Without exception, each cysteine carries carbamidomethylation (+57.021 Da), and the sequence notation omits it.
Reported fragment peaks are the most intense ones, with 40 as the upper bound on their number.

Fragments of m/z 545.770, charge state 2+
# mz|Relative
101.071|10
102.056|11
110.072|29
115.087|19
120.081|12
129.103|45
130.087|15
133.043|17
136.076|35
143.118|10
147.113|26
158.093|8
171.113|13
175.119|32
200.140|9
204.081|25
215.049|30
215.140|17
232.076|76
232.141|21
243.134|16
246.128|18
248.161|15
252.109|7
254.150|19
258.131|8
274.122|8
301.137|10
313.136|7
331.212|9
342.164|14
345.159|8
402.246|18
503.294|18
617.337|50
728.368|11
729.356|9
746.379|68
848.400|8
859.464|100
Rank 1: ACLENTAVGR
Match confidence: 99%
Mods: only the fixed ones; Formula: C43H75N15O16S; Monoisotopic mass: 1089.5237 Da; Cleavages seen: 8 of 9; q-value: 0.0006; Source protein: Uncharacterized protein LOC116306372 (LOC116306372, A0A6P8IYN0); Position in protein: 674-683
Annotation:
102.056  Imm-E
133.043  Imm-C(cam)
143.118  internal AV-CO
158.093  y1-NH3
171.113  internal AV
175.119  y1
204.081  a2
215.140  internal LE-CO
232.076  b2
232.141  y2
243.134  internal LE
246.128  internal CL-CO
274.122  internal CL
331.212  y3
345.159  b3
402.246  y4
503.294  y5
617.337  y6
728.368  y7-H2O
729.356  y7-NH3
746.379  y7
859.464  y8

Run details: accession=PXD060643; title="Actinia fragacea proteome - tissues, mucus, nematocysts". Source species: Actinia fragacea. Digestion of the proteins employed trypsin. The measurements used Q Exactive HF as the mass spectrometer and HCD for fragmentation.